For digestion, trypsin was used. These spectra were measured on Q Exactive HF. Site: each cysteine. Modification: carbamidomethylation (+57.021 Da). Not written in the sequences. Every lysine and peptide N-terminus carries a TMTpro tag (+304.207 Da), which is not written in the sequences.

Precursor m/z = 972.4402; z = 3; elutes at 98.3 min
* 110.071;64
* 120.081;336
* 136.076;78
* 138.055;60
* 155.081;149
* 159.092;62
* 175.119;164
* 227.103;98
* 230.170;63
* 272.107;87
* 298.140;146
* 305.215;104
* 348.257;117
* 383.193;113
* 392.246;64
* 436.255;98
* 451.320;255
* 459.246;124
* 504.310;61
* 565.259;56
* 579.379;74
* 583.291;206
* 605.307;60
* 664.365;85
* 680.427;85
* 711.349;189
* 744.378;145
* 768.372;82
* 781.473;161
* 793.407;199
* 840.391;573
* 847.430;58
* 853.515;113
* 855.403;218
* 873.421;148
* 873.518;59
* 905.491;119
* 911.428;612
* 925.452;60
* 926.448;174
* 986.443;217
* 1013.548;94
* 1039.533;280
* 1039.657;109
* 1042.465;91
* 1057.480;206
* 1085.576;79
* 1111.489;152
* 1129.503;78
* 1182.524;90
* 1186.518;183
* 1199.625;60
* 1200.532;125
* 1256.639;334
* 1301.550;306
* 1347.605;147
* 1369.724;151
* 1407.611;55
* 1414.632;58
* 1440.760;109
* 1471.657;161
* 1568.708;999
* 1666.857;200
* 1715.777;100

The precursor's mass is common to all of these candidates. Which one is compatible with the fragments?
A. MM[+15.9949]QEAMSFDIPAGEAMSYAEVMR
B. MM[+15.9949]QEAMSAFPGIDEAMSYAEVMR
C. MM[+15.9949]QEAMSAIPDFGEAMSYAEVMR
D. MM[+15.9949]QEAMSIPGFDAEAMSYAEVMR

Answer B: MM[+15.9949]QEAMSAFPGIDEAMSYAEVMR. Matched b and y ions: 14 for A, 21 for B, 16 for C and 14 for D.

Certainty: very high, 98%
Fragment annotation: y14 at 1568.708, b5 at 911.428, b4 at 840.391, imm(F) at 120.081, y11 at 1301.550, y7 at 855.403, y8 at 986.443, b2 at 583.291, y9 at 1057.480, b3 at 711.349, y10 at 1186.518, y1 at 175.119, y13 at 1471.657, b7-H2O at 1111.489, internal PG at 155.081, b9 at 1347.605, b8 at 1200.532, internal PGID at 383.193, whole tag at 305.215, y15 at 1715.777, b1 at 436.255, b6 at 1042.465, b8-H2O at 1182.524, y6 at 768.372, imm(Y) at 136.076, b7 at 1129.503, y5 at 605.307, y12 at 1414.632, b5-CH4SO at 847.430